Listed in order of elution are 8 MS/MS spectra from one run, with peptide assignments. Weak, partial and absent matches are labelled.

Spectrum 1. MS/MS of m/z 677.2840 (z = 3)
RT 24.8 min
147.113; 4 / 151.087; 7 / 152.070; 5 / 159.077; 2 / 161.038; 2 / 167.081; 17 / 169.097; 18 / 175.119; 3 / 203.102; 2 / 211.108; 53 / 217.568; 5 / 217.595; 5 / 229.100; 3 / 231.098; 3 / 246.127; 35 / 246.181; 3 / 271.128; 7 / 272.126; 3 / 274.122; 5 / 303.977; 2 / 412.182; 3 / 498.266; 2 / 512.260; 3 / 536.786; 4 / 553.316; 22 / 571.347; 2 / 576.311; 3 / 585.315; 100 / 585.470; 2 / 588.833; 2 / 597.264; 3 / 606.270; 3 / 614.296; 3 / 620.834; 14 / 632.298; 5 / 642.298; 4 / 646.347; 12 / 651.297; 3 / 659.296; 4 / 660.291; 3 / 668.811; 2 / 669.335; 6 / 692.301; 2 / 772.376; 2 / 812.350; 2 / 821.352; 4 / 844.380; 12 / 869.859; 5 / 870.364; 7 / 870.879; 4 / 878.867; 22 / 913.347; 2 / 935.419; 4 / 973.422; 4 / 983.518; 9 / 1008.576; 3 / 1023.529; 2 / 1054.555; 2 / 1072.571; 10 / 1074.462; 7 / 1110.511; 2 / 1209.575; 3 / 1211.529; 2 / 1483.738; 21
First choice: C[Carbamidomethyl]IDEETAHTEPDAQEER (confidence 0.99)
Protein's organism: Bos taurus
Peak identities: 175.119 y1 | 246.127 a2 | 272.126 y4-18^2 | 274.122 b2 | 412.182 internal-PDAQ | 597.264 y10-18^2 | 606.270 y10^2 | 614.296 y5-18 | 632.298 y5 | 812.350 y14-18^2 | 821.352 y14^2 | 844.380 y7 | 869.859 y15-18^2 | 870.364 y15-17^2 | 878.867 y15^2 | 935.419 y16^2 | 973.422 y8 | 1074.462 y9 | 1211.529 y10

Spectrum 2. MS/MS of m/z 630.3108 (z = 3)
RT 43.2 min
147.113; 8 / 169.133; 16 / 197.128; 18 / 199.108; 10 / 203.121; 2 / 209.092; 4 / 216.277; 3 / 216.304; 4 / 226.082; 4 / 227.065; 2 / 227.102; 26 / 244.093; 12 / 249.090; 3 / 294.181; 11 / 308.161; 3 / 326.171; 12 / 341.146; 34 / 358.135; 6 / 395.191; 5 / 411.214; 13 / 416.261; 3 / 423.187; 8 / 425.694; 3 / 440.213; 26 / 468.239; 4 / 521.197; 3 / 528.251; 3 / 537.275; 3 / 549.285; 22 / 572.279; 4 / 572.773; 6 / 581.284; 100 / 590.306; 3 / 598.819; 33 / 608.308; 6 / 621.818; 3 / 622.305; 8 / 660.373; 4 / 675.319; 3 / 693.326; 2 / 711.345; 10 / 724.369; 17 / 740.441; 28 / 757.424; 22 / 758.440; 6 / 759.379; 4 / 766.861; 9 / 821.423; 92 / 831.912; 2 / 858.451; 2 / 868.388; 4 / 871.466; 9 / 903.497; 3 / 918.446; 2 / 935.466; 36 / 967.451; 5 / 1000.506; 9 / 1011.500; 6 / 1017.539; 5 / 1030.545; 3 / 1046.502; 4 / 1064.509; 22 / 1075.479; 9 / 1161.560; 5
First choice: EPIQGYEHNEEFLRK (confidence 0.60)
Peak identities: 147.113 y1 | 199.108 a2 | 209.092 b2-18 | 227.102 b2 | 468.239 b4 | 711.345 y11^2 | 766.861 y12-17^2 | 831.912 y13^2
Likely also present: VPENPPSM[Oxidation]VFK (2+), giving 197.128 b2 | 294.181 y2 | 326.171 b3 | 440.213 b4 | 724.369 y6 | 821.423 y7 | 868.388 b8 | 935.466 y8 | 967.451 b9 | 1064.509 y9 | 1161.560 y10

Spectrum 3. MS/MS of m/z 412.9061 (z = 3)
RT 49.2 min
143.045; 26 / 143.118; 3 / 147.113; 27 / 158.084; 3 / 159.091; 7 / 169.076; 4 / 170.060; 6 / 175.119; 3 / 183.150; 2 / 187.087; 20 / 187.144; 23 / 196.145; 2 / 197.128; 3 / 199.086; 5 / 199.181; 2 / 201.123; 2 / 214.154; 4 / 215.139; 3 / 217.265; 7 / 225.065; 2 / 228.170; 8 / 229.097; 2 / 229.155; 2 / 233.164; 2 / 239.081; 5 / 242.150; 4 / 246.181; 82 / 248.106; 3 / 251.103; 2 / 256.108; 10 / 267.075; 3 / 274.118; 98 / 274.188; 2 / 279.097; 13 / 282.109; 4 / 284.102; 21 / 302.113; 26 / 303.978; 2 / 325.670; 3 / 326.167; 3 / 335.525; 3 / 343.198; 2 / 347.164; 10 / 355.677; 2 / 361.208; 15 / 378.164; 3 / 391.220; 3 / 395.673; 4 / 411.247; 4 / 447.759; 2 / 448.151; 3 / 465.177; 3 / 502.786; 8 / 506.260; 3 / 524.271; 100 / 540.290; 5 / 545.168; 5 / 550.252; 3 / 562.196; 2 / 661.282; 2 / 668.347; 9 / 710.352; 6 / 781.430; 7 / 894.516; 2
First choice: TLQLIQEHVR (confidence 0.90)
Protein's organism: Bos taurus
Peak identities: 175.119 y1 | 187.144 a2 | 197.128 b2-18 | 215.139 b2 | 274.188 y2 | 325.670 y5-18^2 | 343.198 b3 | 391.220 y6^2 | 411.247 y3 | 447.759 y7^2 | 502.786 y8-18^2 | 540.290 y4 | 668.347 y5 | 781.430 y6 | 894.516 y7

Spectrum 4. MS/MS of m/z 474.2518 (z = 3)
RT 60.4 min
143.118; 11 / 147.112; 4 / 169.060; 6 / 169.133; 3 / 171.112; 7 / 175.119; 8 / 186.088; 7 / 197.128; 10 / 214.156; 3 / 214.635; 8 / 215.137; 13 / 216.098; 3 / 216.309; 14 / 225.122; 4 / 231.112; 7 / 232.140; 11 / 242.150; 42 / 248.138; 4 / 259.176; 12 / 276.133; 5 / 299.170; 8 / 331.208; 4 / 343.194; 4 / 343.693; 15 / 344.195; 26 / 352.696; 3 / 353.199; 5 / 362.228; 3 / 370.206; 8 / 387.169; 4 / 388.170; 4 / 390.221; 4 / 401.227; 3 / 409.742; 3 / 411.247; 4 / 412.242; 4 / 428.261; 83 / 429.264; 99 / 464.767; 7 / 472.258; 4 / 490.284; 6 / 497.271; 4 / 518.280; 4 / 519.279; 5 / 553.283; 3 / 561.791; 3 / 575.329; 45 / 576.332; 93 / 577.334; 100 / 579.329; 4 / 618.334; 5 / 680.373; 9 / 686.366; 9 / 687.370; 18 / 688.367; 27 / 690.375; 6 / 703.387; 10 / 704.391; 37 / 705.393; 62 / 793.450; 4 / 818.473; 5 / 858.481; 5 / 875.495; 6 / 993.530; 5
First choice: GQLEAELTEFRK (confidence 0.90)
Protein's organism: Bos taurus
Peak identities: 147.112 y1 | 169.060 b2-17 | 186.088 b2 | 299.170 b3 | 497.271 y8^2 | 553.283 y9-17^2 | 561.791 y9^2 | 579.329 y4 | 618.334 y10^2 | 680.373 y5 | 793.450 y6 | 993.530 y8

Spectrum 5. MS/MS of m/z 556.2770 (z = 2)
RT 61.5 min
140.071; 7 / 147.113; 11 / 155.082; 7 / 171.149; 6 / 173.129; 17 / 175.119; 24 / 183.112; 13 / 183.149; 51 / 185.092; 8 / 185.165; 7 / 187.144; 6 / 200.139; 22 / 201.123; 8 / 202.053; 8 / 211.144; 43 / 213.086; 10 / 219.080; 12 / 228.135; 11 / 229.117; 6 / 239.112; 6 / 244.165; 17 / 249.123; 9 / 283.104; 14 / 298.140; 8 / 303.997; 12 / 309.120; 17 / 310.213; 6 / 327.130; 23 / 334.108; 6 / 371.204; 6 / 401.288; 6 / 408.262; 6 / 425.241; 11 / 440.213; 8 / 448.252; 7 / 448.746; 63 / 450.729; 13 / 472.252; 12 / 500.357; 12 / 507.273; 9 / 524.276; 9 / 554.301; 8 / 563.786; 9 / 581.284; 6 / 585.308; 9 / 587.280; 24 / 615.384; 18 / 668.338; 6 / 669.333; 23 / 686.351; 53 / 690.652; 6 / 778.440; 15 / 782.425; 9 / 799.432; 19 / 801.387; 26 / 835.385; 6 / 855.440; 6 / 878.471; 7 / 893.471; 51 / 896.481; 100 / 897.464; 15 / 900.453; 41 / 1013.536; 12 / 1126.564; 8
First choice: AM[Oxidation]DYDVLLR (confidence 0.90)
Protein's organism: Bos taurus
Peak identities: 155.082 b2-64 | 175.119 y1 | 219.080 b2 | 334.108 b3 | 401.288 y3 | 500.357 y4 | 524.276 p-64^2 | 615.384 y5 | 778.440 y6 | 893.471 y7
Likely also present: ETNLDSLPLVDTHSK (3+), giving 147.113 y1 | 371.204 y3 | 472.252 y4 | 587.280 y5 | 686.351 y6 | 799.432 y7 | 896.481 y8

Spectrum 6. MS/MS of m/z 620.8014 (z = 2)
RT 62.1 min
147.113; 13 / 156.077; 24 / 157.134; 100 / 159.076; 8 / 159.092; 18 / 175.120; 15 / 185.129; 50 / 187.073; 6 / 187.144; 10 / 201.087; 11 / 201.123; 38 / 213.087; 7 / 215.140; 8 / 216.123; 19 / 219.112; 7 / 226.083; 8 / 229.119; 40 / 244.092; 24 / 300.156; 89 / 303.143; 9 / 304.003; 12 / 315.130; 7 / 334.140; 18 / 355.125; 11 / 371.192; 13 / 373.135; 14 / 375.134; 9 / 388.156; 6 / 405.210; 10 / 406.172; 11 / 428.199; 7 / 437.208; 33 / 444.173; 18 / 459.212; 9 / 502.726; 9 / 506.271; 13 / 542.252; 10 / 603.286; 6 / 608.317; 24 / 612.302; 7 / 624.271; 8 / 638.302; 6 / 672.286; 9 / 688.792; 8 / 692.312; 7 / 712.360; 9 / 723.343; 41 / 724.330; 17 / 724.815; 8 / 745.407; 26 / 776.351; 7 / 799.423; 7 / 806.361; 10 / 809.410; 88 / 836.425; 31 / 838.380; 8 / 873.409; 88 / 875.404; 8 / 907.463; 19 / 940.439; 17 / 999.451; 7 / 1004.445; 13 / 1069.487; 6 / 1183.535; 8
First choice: GEFAIDGYNVR (confidence 0.90)
Protein's organism: Bos taurus
Peak identities: 159.076 a2 | 175.120 y1 | 187.073 b2 | 334.140 b3 | 608.317 y5 | 723.343 y6 | 836.425 y7 | 907.463 y8

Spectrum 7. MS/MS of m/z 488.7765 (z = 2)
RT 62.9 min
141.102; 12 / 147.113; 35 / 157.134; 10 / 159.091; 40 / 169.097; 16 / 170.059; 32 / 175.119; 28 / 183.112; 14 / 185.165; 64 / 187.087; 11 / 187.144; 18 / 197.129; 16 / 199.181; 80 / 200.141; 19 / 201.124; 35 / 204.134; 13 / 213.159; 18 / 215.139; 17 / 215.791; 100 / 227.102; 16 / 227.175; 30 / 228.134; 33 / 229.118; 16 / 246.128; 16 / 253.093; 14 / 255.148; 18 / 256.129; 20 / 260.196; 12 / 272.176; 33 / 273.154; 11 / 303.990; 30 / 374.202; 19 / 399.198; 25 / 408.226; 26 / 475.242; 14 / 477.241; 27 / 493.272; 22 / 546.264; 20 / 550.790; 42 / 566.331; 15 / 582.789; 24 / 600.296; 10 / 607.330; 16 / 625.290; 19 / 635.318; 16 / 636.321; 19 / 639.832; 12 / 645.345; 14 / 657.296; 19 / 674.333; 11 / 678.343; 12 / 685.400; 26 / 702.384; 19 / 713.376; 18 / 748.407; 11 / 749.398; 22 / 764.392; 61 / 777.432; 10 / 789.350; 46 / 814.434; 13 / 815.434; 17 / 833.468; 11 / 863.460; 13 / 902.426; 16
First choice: IVGDLFGAGK (confidence 0.90)
Protein's organism: Bos taurus
Peak identities: 147.113 y1 | 185.165 a2 | 204.134 y2 | 213.159 b2 | 702.384 b7 | 764.392 y8 | 863.460 y9

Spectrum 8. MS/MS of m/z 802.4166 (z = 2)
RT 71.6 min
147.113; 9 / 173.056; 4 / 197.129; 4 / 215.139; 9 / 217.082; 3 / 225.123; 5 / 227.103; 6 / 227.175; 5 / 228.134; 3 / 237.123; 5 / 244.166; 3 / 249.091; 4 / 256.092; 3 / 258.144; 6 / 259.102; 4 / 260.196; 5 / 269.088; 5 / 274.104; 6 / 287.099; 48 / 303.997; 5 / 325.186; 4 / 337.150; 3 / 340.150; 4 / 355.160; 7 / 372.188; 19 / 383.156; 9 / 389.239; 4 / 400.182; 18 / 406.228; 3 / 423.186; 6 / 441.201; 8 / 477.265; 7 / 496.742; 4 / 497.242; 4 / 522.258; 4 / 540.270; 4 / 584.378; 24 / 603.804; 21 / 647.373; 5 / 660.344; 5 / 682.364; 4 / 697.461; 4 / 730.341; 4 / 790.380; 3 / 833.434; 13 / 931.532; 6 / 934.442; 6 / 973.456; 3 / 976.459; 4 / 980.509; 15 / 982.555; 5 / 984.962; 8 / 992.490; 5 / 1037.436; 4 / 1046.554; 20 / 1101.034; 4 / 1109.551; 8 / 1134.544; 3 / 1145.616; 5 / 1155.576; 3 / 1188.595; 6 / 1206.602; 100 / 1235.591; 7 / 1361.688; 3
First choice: ELDTVDSM[Oxidation]IPQVIK (confidence 0.99)
Protein's organism: Bos taurus
Peak identities: 147.113 y1 | 215.139 a2 | 225.123 b2-18 | 260.196 y2 | 340.150 b3-18 | 441.201 b4-18 | 540.270 b5-18 | 584.378 y5 | 697.461 y6 | 931.532 y8 | 982.555 y9-64 | 1046.554 y9 | 1145.616 y10 | 1361.688 y12

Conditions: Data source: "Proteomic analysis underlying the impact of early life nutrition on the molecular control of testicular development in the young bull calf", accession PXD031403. Sample origin: Bos taurus. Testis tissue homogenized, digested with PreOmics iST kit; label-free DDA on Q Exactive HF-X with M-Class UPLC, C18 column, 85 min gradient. Sample conditions: material: testes parenchyma. Proteins were digested with trypsin. For these spectra the fragmentation method was HCD.